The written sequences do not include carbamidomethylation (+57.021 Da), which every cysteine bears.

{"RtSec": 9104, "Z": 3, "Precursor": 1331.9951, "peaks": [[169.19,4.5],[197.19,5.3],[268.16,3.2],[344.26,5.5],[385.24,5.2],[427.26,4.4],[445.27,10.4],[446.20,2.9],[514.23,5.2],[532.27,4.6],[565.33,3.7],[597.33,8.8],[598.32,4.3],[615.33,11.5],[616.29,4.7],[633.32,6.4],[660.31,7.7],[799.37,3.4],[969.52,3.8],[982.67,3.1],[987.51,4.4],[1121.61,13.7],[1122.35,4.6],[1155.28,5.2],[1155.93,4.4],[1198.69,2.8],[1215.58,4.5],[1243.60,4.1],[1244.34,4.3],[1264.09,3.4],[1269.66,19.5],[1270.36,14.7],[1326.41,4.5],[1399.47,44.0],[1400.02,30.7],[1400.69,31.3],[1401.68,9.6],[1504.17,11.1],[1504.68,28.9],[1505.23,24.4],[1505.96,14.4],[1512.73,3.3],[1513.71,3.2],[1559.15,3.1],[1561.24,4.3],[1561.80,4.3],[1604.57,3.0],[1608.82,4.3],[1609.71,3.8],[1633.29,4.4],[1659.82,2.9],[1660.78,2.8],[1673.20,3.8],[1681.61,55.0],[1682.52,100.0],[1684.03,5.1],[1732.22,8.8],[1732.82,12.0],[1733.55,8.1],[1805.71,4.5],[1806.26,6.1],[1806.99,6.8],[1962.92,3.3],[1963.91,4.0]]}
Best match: STPVFTPGSLPIPSQPEFSHDIFIPSPSLEEPSDDVK (0.90)
Modified residues: none | Chemical formula: C182H273N41O60 | Monoisotopic mass: 3992.9571 Da | Error: +1.6 ppm | Backbone bonds with an ion: 11 of 36 | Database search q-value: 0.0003 | Observed mass: 3992.963 Da | Order taken from the database: S1-T2, P3-V4, P7-G8, S9-L10, P11-I22, P25-S26, P27-E31, P32-K37
Interpreted peaks:
y31++ 1681.61
y13+ 1400.02
y27++ 1504.68
y35+++ 1269.66
b6-H2O+ 615.33
y32++ 1732.22
y6+ 660.31
b6+ 633.32
y3-NH3+ 344.26
b4+ 385.24
b5-H2O+ 514.23
b6-H2O+ isotope 616.29
b5+ 532.27
y33++ 1805.71
y11+ 1215.58
b10+ 987.51
b10-H2O+ 969.52
y14+ 1512.73
y14+ isotope 1513.71
b3-H2O+ 268.16
y29++ 1604.57
y15+ 1659.82
y15+ isotope 1660.78

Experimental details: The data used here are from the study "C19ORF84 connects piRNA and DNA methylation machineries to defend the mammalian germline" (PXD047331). Species: Mus musculus. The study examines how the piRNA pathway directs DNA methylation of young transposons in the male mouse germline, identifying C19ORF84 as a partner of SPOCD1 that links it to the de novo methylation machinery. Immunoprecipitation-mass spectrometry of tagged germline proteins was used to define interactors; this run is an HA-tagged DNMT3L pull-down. Proteins were cut into peptides with trypsin. The mass spectrometer used was Orbitrap Fusion Lumos, with HCD as the fragmentation method. Fragment m/z values are accurate only to about 0.5.